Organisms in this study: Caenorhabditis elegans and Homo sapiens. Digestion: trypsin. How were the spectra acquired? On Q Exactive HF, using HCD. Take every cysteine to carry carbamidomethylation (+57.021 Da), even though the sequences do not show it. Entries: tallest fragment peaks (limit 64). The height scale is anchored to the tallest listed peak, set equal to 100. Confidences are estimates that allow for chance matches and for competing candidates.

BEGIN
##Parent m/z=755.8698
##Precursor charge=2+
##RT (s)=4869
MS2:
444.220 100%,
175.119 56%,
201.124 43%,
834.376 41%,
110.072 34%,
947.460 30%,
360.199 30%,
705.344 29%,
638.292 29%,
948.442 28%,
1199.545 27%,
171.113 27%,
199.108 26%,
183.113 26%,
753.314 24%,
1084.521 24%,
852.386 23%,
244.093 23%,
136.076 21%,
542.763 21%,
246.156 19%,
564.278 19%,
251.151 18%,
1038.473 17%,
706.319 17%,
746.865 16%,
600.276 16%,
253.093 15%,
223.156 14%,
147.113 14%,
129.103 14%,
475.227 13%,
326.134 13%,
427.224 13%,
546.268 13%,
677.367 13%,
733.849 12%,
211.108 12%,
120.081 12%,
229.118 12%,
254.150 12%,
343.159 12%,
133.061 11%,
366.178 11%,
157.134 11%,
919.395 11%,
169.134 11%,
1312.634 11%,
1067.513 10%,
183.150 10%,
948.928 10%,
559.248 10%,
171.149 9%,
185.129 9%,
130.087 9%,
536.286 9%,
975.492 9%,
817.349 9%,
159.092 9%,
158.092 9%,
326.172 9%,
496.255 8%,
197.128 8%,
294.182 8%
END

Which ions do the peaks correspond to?
175.119: y1 +R, 444.220: y4 +GPD, 559.248: y5 +D, 706.319: y6 +F, 834.376: y7 +Q, 947.460: y8 +I, 1084.521: y9 +H, 542.763: y9++, 1199.545: y10 +D, 600.276: y10++, 1312.634: y11 +I, 705.344: y12++ +P, 199.108: b2 +TP, 427.224: b4 +ID, 564.278: b5 +H, 677.367: b6 +I, 1067.513: b9 +QFD, 158.092: y1-NH3, 817.349: y7-NH3, 294.182: b3-H2O, 546.268: b5-H2O, 171.113: a2, 536.286: a5, 746.865: precursor-H2O++, 201.124: internal-ID-CO, 223.156: internal-HI-CO, 229.118: internal-ID, 251.151: internal-HI, 253.093: internal-DH, 326.172: internal-PID, 366.178: internal-IDH, 110.072: immonium H, 120.081: immonium F

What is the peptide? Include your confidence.
TPIDHIQFDGPDR
Assignment confidence: high
Competing matches: none

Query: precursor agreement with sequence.
Against the calculated m/z of 755.8679, the error is +2.5 ppm.